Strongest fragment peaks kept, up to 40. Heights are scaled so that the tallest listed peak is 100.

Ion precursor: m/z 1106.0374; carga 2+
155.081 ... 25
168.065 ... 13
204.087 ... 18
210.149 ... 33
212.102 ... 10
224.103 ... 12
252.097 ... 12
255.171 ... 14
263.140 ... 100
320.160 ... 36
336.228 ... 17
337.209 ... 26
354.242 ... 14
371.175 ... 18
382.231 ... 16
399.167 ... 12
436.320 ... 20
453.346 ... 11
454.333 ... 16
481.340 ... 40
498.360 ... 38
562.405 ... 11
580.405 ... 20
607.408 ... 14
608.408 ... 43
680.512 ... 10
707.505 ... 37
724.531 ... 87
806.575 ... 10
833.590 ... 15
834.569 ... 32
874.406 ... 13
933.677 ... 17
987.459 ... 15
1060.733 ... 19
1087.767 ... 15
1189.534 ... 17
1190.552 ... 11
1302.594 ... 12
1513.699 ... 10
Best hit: GSAVC[Carbamidomethyl]VYHLSDIQTVFNGPF
Match probability: 80%
Assigned peaks: y2 (263.140) | y3 (320.160) | b9 (987.459) | b11 (1189.534) | b12 (1302.594) | b14-H2O (1513.699)

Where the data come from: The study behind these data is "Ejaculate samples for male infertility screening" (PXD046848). Biological source: Homo sapiens. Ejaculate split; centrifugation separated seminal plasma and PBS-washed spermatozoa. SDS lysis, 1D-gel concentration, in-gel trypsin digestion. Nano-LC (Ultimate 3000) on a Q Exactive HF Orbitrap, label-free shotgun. The protease here was trypsin. The spectra were recorded on Q Exactive HF.